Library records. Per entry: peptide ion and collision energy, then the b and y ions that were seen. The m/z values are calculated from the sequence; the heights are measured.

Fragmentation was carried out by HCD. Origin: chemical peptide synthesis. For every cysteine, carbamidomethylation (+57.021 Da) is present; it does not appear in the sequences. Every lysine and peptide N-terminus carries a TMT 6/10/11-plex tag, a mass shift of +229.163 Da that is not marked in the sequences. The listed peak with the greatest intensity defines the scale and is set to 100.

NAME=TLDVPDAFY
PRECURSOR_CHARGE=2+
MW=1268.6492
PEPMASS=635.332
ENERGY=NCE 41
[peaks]
- 182.081 7 y1+
- 329.150 3 y2+
- 331.218 7 b1+
- 444.302 6 b2+
- 559.329 100 b3+
- 658.397 42 b4+
- 755.450 1 b5+
- 870.477 47 b6+
- 941.514 7 b7+
//

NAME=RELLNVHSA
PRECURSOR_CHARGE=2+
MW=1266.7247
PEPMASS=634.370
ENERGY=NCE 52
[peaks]
- 177.087 9 y2+
- 314.146 19 y3+
- 371.245 31 b4++
- 386.271 65 b1+
- 428.266 76 b5++
- 477.800 2 b6++
- 515.314 38 b2+
- 628.398 44 b3+
- 741.482 37 b4+
- 855.525 100 b5+
- 954.593 2 b6+
//

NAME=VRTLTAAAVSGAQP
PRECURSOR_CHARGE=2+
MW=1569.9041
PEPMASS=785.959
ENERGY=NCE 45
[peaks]
- 116.071 52 y1+
- 244.129 6 y2+
- 315.166 4 y3+
- 329.239 13 b1+
- 471.800 100 b7++
- 485.340 8 b2+
- 507.319 94 b8++
- 556.853 20 b9++
- 586.387 6 b3+
- 600.369 10 b10++
- 628.880 3 b11++
- 699.471 2 b4+
- 800.519 5 b5+
- 871.556 12 b6+
- 942.593 21 b7+
- 1013.630 30 b8+
- 1112.699 2 b9+
- 1199.731 1 b10+
- 1256.752 6 b11+
- 1327.790 1 b12+
//

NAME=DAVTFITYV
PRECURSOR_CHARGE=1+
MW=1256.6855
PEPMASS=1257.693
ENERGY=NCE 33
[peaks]
- 345.197 19 b1+
- 416.234 43 b2+
- 515.303 65 b3+
- 616.350 76 b4+
- 763.419 100 b5+
- 876.503 67 b6+
- 977.551 27 b7+
- 1140.614 5 b8+
//

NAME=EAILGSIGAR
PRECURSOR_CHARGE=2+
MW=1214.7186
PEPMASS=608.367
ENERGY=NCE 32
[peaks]
- 175.119 66 y1+
- 246.156 7 y2+
- 303.178 8 y3+
- 359.213 65 b1+
- 416.262 7 y4+
- 430.250 53 b2+
- 503.294 5 y5+
- 543.334 72 b3+
- 560.315 40 y6+
- 656.418 48 b4+
- 673.399 57 y7+
- 713.440 36 b5+
- 786.483 43 y8+
- 800.472 89 b6+
- 857.520 100 y9+
- 913.556 34 b7+
- 970.577 43 b8+
- 1041.614 42 b9+
//

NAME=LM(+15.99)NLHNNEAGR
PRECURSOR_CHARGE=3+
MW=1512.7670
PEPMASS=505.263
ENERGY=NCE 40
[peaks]
- 175.119 30 y1+
- 232.140 9 y2+
- 303.178 42 y3+
- 343.254 38 b1+
- 399.186 28 y7++
- 427.741 2 b5++
- 432.220 18 y4+
- 455.728 2 y8++
- 484.763 4 b6++
- 490.290 26 b2+
- 512.750 1 y9++
- 541.784 2 b7++
- 546.263 49 y5+
- 604.333 51 b3+
- 660.306 100 y6+
- 717.417 14 b4+
- 797.365 28 y7+
- 910.449 2 y8+
//

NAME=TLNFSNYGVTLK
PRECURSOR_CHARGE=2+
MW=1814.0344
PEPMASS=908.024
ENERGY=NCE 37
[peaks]
- 331.218 81 b1+
- 376.276 100 y1+
- 444.302 47 b2+
- 489.360 44 y2+
- 558.345 71 b3+
- 590.407 66 y3+
- 689.476 13 y4+
- 705.413 31 b4+
- 746.497 41 y5+
- 792.445 21 b5+
- 906.488 31 b6+
- 909.561 21 y6+
- 1023.604 12 y7+
- 1069.552 16 b7+
- 1110.636 19 y8+
- 1126.573 24 b8+
- 1225.641 15 b9+
- 1257.704 9 y9+
- 1326.689 9 b10+
- 1371.747 9 y10+
- 1439.773 3 b11+
- 1484.831 4 y11+
//

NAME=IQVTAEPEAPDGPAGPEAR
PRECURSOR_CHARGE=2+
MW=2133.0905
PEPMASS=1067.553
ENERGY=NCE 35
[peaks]
- 175.119 6 y1+
- 246.156 10 y2+
- 343.254 22 b1+
- 471.313 31 b2+
- 472.251 2 y4+
- 529.273 5 y5+
- 570.381 17 b3+
- 600.310 1 y6+
- 671.429 16 b4+
- 697.363 4 y7+
- 742.466 15 b5+
- 754.384 100 y8+
- 869.411 1 y9+
- 871.509 39 b6+
- 966.464 8 y10+
- 968.561 1 b7+
- 1037.501 12 y11+
- 1097.604 8 b8+
- 1166.544 1 y12+
- 1168.641 9 b9+
- 1263.596 33 y13+
- 1380.721 11 b11+
- 1392.639 5 y14+
- 1437.742 1 b12+
- 1463.676 7 y15+
- 1564.724 12 y16+
- 1663.792 6 y17+
- 1791.851 6 y18+
- 1959.986 1 b18+
//

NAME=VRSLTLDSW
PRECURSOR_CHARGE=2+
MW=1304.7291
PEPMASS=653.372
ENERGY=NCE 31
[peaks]
- 205.097 16 y1+
- 292.129 13 y2+
- 329.239 3 b1+
- 343.232 1 b4++
- 393.755 4 b5++
- 407.156 1 y3+
- 450.297 6 b6++
- 485.340 1 b2+
- 507.811 100 b7++
- 551.327 16 b8++
- 685.456 2 b4+
- 786.503 4 b5+
- 899.588 5 b6+
- 977.505 2 y8+
- 1014.615 22 b7+
- 1101.646 7 b8+
//

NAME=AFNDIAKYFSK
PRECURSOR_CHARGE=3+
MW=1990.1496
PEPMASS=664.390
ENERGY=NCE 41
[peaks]
- 301.207 49 b1+
- 376.276 25 y1+
- 448.276 16 b2+
- 463.308 36 y2+
- 562.319 14 b3+
- 565.852 5 y5++
- 601.371 8 y6++
- 609.866 14 b7++
- 610.376 55 y3+
- 657.913 13 y7++
- 677.346 100 b4+
- 691.398 5 b8++
- 715.426 3 y8++
- 764.932 4 b9++
- 772.448 4 y9++
- 773.440 43 y4+
- 790.430 20 b5+
- 845.982 2 y10++
- 861.467 18 b6+
- 1130.697 4 y5+
- 1201.734 5 y6+
//

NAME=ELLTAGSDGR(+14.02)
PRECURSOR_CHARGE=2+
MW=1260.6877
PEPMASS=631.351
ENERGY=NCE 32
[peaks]
- 189.135 7 y1+
- 246.156 100 y2+
- 359.213 22 b1+
- 361.183 3 y3+
- 448.215 1 y4+
- 472.297 19 b2+
- 505.237 3 y5+
- 576.274 6 y6+
- 585.381 16 b3+
- 677.321 11 y7+
- 686.429 10 b4+
- 757.466 7 b5+
- 790.405 9 y8+
- 814.487 4 b6+
- 901.519 4 b7+
- 903.489 10 y9+
- 1016.546 34 b8+
- 1073.568 4 b9+
//

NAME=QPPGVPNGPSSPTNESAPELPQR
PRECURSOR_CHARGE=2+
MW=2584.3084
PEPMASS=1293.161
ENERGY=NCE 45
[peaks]
- 175.119 20 y1+
- 303.178 3 y2+
- 358.229 100 b1+
- 400.230 31 y3+
- 455.282 12 b2+
- 513.314 43 y4+
- 552.334 1 b3+
- 609.356 17 b4+
- 642.357 3 y5+
- 708.424 9 b5+
- 739.410 30 y6+
- 810.447 14 y7+
- 897.479 25 y8+
- 939.453 1 y18++
- 1026.521 8 y9+
- 1140.564 8 y10+
- 1241.612 4 y11+
- 1338.665 23 y12+
- 1425.697 5 y13+
- 1512.729 3 y14+
- 1609.782 5 y15+
- 1666.803 6 y16+
- 1780.846 1 y17+
- 1877.899 7 y18+
//

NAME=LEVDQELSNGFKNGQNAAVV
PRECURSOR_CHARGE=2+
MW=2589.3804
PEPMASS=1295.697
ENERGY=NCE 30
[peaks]
- 343.254 10 b1+
- 472.297 21 b2+
- 571.365 15 b3+
- 686.392 69 b4+
- 814.451 15 b5+
- 910.004 16 b12++
- 943.493 28 b6+
- 967.025 14 b13++
- 1056.578 22 b7+
- 1059.565 21 b15++
- 1060.053 14 y18++
- 1116.587 38 b16++
- 1129.653 10 y9+
- 1143.609 17 b8+
- 1152.105 45 b17++
- 1187.624 100 b18++
- 1237.158 85 b19++
- 1257.652 11 b9+
- 1333.743 14 y11+
- 1447.786 5 y12+
- 1461.742 5 b11+
- 1534.818 9 y13+
//